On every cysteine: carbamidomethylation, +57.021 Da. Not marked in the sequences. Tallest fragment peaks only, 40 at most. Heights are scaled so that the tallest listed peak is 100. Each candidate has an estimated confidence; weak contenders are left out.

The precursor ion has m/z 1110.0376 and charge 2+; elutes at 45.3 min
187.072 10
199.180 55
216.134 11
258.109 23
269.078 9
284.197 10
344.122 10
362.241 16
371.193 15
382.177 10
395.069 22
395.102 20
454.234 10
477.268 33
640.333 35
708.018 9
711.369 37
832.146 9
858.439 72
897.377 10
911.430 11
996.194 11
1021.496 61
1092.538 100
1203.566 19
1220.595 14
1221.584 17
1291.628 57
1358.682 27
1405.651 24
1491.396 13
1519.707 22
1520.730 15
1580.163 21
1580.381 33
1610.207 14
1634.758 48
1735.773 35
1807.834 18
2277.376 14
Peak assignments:
187.072: GE internal
199.180: a2
216.134: SK internal
258.109: GEA internal
284.197: b3
344.122: DNN internal
362.241: y3
371.193: IGEA internal
382.177: AYF internal
477.268: y4
640.333: y5
711.369: y6
858.439: y7
1021.496: y8
1092.538: y9
1203.566: y10-NH3
1220.595: y10
1291.628: y11
1405.651: y12
1519.707: y13
1634.758: y14
1735.773: y15
Peptide: IIGEATDNNAQAYFAYDSKK
Probability: 0.99
Lower-ranked matches: nothing close
Chemical formula: C98H147N25O34
Calculated monoisotopic mass: 2218.0542 Da
Bond coverage: 14 of 19
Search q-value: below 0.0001
Neutral mass: 2218.061 Da
Stretches of unproven order: I1-G3, E4-A5, S18-K20

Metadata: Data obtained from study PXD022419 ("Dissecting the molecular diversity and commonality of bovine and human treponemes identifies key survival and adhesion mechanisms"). Sample details: organism: Treponema phagedenis; material: cell pellet. The digesting enzyme was trypsin. The instrument was Q Exactive.